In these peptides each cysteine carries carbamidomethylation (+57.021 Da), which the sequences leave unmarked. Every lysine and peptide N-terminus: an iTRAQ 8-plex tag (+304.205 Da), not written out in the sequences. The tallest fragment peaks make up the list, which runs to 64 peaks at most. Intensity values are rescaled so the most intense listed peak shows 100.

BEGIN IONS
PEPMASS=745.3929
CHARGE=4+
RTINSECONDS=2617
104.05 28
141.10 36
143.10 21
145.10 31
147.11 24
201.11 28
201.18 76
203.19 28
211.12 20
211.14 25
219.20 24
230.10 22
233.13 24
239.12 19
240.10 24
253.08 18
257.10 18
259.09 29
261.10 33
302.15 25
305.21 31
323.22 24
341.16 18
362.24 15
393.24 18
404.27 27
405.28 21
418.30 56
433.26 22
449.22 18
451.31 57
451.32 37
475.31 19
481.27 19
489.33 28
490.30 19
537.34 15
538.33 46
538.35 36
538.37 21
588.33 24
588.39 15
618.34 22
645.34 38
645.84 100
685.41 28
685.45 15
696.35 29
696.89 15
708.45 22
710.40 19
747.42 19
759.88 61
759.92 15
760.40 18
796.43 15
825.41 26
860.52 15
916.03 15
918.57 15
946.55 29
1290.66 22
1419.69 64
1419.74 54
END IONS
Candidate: QRFPLGGDDEVMSSTLQQFSK
How sure: highly likely, 90%
Formula: C116[13C]14H208N34[15N]2O41S; Calculated mass: 2977.5429 Da; Mass error: -0.1 ppm; Bond coverage: 9 of 20; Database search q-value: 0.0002; From protein: Adaptor protein, phosphotyrosine interacting with PH domain and leucine zipper 1 (Appl1, A0ABK0M7T7); Taxon: Rattus norvegicus; Measured neutral mass: 2977.542 Da; Order taken from the database: R2-D8, S13-Q18
Assignments:
104.05: immonium M
405.28: a1
433.26: b1
451.32: y1
538.35: y2
588.33: b8++
645.84: b9++
685.41: y3
708.45: a3
759.88: b11++
825.41: b12++
1290.66: b9
1419.74: b10

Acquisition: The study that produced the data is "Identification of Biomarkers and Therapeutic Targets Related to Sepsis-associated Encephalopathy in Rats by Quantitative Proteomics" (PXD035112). Sample organism: Rattus norvegicus. Sample details: strain: Sprague-Dawley; material: whole brain tissue; time: 24 h after surgery; mixed groups: cecal ligation and puncture sepsis and sham surgery. Proteins were cut into peptides with trypsin. The mass spectrometer was TripleTOF 5600.